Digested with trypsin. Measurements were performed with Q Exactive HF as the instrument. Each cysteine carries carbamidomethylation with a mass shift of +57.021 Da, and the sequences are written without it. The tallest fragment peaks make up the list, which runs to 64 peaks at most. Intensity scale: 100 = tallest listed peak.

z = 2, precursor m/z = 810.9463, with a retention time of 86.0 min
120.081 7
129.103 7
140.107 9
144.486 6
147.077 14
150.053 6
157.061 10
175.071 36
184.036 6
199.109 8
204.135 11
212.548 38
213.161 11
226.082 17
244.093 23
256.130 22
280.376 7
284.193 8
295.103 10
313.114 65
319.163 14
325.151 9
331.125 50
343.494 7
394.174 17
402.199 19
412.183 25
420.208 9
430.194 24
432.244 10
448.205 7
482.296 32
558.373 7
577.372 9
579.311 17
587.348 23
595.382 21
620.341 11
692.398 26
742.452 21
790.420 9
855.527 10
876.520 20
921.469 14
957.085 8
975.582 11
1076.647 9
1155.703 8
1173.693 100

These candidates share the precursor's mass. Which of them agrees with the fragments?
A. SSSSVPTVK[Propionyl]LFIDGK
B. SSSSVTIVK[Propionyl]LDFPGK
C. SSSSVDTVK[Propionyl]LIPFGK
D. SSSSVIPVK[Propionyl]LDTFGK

A

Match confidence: 0.90
Annotation: 1173.693 (y10) | 331.125 (b4-H2O) | 175.071 (b2) | 482.296 (PTVK[Propionyl] internal) | 692.398 (y6) | 430.194 (b5-H2O) | 244.093 (b3-H2O) | 587.348 (y10(2+)) | 595.382 (PTVK[Propionyl]L internal) | 742.452 (PTVK[Propionyl]LF internal) | 876.520 (y7) | 579.311 (y5) | 147.077 (a2) | 319.163 (y3) | 204.135 (y2) | 975.582 (y8) | 157.061 (b2-H2O) | 432.244 (y4) | 1076.647 (y9) | 420.208 (a5) | 199.109 (PT internal) | 448.205 (b5) | 129.103 (y1-H2O) | 120.081 (imm(F))